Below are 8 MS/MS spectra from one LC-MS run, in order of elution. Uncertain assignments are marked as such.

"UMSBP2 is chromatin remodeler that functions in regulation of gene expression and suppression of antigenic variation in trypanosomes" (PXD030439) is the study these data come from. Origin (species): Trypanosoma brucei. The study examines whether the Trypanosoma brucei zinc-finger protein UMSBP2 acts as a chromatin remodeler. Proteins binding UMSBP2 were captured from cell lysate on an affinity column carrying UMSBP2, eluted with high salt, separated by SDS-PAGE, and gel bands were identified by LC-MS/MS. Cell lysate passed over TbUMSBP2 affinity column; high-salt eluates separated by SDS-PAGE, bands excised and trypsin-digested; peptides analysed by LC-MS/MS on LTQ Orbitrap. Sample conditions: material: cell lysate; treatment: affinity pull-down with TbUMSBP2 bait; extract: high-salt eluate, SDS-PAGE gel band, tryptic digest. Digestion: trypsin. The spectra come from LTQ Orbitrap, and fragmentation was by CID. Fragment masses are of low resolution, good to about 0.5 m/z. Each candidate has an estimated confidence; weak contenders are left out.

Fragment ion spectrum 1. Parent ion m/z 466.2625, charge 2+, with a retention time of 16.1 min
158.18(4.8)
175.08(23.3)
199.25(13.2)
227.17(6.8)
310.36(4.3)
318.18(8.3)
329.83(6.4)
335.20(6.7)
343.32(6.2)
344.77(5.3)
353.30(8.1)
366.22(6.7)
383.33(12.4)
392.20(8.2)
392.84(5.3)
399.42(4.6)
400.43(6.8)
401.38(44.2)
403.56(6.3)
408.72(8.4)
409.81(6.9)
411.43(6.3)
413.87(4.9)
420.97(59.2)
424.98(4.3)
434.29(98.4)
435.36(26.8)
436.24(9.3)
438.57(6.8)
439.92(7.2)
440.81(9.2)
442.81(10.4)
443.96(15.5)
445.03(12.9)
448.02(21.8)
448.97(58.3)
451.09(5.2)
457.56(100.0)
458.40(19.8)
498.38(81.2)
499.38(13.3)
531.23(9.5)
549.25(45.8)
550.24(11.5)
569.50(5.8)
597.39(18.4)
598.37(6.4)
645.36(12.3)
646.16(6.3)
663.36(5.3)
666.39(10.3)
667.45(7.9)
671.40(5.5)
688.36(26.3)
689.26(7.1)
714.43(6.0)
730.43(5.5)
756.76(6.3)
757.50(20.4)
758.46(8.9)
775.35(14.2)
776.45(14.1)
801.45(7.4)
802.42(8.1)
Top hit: IIRDVC(+57.02)R
Confidence: 99%
Calculated monoisotopic mass: 930.5069 Da; Matched intensity: 54%; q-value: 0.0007
Ions assigned:
y1-NH3 158.18
y1 175.08
a2 199.25
b2 227.17
y2-NH3 318.18
y2 335.20
y5 2+ 353.30
b3-NH3 366.22
b3 383.33
y3 434.29
y3 isotope 435.36
prec-H2O 2+ 457.56
b4 498.38
b4 isotope 499.38
y4 549.25
y4 isotope 550.24
b5 597.39
b5 isotope 598.37
y5-NH3 688.36
y5-NH3 isotope 689.26
b6 757.50
b6 isotope 758.46
y6-NH3 801.45

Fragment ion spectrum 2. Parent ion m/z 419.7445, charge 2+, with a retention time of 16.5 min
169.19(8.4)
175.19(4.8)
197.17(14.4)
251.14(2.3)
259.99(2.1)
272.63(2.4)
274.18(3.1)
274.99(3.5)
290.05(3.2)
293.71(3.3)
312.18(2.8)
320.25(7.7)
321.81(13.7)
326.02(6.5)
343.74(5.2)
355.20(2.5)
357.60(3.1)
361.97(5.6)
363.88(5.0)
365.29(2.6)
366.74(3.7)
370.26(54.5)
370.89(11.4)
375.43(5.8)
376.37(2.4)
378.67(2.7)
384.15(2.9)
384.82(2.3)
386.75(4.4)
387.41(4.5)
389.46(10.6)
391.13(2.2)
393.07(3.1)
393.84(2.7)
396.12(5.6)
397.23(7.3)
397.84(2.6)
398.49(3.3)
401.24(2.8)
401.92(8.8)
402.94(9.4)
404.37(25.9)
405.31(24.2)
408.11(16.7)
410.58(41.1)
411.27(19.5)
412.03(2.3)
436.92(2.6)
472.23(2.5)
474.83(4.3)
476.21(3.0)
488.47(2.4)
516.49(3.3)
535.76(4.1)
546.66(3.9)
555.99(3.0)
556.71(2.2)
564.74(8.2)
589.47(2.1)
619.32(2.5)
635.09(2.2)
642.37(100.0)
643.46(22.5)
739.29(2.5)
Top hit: VPPAAVER
Confidence: 99%
Calculated monoisotopic mass: 837.4709 Da; Matched intensity: 47%; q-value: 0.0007; Source protein: Uncharacterized protein (Tb05.1P6.770, Q57ZP7); Taxon: Trypanosoma brucei
Ions assigned:
a2 169.19
y1 175.19
b2 197.17
y6 2+ 321.81
b4 365.29
y7 2+ 370.26
prec-H2O 2+ 410.58
y6 642.37
y6 isotope 643.46

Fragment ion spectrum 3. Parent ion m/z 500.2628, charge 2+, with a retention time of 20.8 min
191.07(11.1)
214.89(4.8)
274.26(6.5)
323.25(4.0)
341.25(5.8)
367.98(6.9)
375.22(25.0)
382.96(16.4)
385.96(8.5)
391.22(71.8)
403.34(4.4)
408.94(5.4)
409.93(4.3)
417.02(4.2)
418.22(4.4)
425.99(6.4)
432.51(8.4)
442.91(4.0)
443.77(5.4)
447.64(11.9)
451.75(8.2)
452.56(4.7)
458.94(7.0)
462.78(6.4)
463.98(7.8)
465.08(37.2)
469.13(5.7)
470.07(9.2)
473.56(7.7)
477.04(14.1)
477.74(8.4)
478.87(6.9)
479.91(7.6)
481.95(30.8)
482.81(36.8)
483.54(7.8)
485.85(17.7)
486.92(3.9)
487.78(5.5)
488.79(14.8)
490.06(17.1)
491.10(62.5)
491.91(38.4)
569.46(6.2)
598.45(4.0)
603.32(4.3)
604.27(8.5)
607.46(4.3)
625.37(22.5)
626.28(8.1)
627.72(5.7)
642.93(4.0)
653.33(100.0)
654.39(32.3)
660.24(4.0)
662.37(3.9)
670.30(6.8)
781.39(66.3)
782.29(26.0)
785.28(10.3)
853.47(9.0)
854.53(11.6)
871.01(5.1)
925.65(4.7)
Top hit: AFKYDVEK
Confidence: 99%
Calculated monoisotopic mass: 998.5073 Da; Matched intensity: 51%; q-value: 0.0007; Source protein: Mitochondrial processing peptide beta subunit, putative (Tb09.160.3110, Q38F91); Taxon: Trypanosoma brucei
Ions assigned:
a2 191.07
y3 375.22
y6 2+ 391.22
y7 2+ 465.08
prec-H2O 2+ 491.10
b5 625.37
b5 isotope 626.28
y5 653.33
y5 isotope 654.39
y6 781.39
y6 isotope 782.29
b7 853.47

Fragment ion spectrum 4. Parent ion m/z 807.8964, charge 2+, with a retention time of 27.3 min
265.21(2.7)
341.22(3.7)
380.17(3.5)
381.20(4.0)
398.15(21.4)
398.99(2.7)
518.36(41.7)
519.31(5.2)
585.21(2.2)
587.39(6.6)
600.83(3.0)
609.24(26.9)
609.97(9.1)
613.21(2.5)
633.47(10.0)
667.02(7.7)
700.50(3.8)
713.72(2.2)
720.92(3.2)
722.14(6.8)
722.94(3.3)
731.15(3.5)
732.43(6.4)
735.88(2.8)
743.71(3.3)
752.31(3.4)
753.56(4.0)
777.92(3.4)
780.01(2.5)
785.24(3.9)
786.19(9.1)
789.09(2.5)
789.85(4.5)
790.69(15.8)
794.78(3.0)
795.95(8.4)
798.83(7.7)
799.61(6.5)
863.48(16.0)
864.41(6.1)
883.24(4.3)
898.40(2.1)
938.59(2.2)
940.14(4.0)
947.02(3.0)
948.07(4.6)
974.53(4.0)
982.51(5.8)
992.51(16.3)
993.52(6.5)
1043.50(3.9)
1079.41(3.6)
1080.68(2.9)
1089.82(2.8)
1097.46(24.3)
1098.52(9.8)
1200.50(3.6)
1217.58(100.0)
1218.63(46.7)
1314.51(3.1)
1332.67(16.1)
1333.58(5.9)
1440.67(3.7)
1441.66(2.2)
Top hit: GPQDPKEMVDTLER
Confidence: 99%
Calculated monoisotopic mass: 1613.7719 Da; Matched intensity: 70%; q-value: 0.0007; Source protein: ATP-dependent 6-phosphofructokinase (pfk, O15648); Taxon: Trypanosoma brucei
Ions assigned:
b3-H2O 265.21
b4-H2O 380.17
b4-NH3 381.20
b4 398.15
b4 isotope 398.99
y4 518.36
y4 isotope 519.31
y10 2+ 609.24
y5 633.47
y11 2+ 667.02
y6 732.43
b7 752.31
y7 863.48
y7 isotope 864.41
y8-H2O 974.53
b9 982.51
y8 992.51
y8 isotope 993.52
b10 1097.46
b10 isotope 1098.52
y10 1217.58
y10 isotope 1218.63
y11 1332.67
y11 isotope 1333.58
b13 1440.67
b13 isotope 1441.66

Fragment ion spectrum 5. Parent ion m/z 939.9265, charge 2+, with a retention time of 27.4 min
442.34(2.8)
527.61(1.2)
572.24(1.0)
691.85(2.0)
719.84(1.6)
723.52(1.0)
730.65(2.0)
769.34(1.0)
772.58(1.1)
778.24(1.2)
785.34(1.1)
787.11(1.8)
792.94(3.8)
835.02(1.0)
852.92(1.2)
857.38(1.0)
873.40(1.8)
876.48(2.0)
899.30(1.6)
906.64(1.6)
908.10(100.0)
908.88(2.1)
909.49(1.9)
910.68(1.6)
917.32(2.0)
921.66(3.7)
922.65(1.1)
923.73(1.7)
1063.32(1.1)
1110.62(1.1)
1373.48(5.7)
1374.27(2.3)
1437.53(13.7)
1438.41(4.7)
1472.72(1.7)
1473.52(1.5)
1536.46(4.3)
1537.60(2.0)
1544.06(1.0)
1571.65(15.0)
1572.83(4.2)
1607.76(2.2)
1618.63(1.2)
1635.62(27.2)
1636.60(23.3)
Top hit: YMAC(+57.02)C(+57.02)LM(+15.99)YRGDVVPK
Confidence: 80%
Other possibilities: YM(+15.99)AC(+57.02)C(+57.02)LMYRGDVVPK 10%
Source protein: Tubulin alpha chain (TB927.1.2340, Q4GYY5); Taxon: Trypanosoma brucei
Ions assigned (top candidate):
y4 442.34
y13 2+ 792.94
b11 1437.53
b11 isotope 1438.41
b12 1536.46
b12 isotope 1537.60
a13 1607.76
b13 1635.62
b13 isotope 1636.60

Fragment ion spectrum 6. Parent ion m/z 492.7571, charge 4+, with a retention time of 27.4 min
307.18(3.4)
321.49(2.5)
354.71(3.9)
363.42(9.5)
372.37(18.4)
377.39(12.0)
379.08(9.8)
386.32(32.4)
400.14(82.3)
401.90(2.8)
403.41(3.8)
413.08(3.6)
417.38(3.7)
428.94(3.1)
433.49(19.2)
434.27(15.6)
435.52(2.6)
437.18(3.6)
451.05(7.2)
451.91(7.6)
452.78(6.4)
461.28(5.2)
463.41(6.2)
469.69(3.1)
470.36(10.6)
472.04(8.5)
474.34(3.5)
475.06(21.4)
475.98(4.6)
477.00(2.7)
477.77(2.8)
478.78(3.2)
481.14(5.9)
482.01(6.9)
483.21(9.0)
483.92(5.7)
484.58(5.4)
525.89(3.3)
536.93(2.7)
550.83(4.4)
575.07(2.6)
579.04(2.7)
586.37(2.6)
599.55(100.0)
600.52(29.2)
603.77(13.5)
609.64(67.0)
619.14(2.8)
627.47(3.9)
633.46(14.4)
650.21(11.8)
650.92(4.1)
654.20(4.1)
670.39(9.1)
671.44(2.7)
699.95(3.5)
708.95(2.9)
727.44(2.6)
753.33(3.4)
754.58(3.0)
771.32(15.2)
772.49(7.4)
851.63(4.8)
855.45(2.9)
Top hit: AAAHYGVTPAEGVLSHM(+15.99)LK
Confidence: 99%
Calculated monoisotopic mass: 1966.9935 Da; Matched intensity: 49%; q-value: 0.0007; Source protein: Aminopeptidase, putative (Tb10.61.1870, Q387N9); Taxon: Trypanosoma brucei
Ions assigned:
b8 2+ 386.32
y11 3+ 400.14
b10 2+ 470.36
y11 2+ 599.55
y17 3+ 609.64
y12 2+ 650.21
b7 670.39
b7 isotope 671.44
b8 771.32
b8 isotope 772.49

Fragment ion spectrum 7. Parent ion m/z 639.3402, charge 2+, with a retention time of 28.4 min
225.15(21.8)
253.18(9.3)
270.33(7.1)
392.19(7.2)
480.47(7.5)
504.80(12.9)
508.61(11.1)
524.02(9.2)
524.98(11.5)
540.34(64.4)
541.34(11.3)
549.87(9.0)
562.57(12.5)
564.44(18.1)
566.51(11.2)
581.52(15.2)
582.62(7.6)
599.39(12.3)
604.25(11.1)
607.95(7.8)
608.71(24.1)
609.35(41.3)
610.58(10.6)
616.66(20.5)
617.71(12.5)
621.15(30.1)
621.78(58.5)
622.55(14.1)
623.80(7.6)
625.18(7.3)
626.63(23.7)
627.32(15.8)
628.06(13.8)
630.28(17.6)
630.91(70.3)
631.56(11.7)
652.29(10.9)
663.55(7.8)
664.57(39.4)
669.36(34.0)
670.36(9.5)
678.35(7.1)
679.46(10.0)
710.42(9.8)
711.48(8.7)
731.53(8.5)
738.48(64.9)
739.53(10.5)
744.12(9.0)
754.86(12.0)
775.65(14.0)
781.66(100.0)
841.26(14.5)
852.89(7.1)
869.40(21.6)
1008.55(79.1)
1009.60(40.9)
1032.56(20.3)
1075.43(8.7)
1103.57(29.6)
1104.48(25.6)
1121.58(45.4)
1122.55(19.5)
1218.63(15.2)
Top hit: RIPLEEMYAR
Confidence: 99%
Calculated monoisotopic mass: 1276.6598 Da; Matched intensity: 45%; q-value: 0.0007; Source protein: Mitochondrial processing peptidase, beta subunit, putative (Tb05.28F8.230, Q57W51); Taxon: Trypanosoma brucei
Ions assigned:
b2-NH3 253.18
b2 270.33
y3-NH3 392.19
b4 480.47
y8 2+ 504.80
y4 540.34
y4 isotope 541.34
b5 609.35
prec-H2O 2+ 630.28
y5-NH3 652.29
y5 669.36
y5 isotope 670.36
a6 710.42
b6 738.48
b6 isotope 739.53
b7 869.40
y8 1008.55
y8 isotope 1009.60
b8 1032.56
b9 1103.57
b9 isotope 1104.48
y9 1121.58
y9 isotope 1122.55

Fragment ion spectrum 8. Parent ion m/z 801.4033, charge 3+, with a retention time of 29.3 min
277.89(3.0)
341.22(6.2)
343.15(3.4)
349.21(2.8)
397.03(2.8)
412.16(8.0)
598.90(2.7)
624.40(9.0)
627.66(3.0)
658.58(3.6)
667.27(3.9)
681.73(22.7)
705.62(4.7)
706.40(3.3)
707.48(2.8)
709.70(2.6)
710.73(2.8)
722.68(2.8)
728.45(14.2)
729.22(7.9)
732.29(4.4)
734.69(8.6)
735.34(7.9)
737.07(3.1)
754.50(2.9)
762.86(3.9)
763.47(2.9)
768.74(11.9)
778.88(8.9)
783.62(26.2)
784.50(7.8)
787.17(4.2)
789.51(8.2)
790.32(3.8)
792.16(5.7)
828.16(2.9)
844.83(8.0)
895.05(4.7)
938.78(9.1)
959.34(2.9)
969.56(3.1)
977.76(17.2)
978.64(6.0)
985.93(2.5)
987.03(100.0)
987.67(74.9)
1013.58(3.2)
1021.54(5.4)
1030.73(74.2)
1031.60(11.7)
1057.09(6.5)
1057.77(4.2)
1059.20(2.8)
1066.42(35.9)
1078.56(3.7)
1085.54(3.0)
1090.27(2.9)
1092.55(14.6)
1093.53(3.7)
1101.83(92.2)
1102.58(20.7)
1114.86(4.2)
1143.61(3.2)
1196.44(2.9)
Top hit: VTAASPSTGYATVHAEEEAEIIR
Confidence: 99%
Calculated monoisotopic mass: 2401.1761 Da; Matched intensity: 51%; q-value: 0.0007; Source protein: 2-oxoglutarate dehydrogenase subunit, putative (Tb11.47.0004, Q387A7); Taxon: Trypanosoma brucei
Ions assigned:
b4 343.15
b5-H2O 412.16
y19-H2O 3+ or y19-NH3 3+ 681.73
y13 2+ or y21 3+ 734.69
y22 3+ 768.74
y16 2+ 895.05
y17 2+ 938.78
y18 2+ 987.03
y19 2+ 1030.73
y20 2+ 1066.42
y21-H2O 2+ 1092.55
y21 2+ 1101.83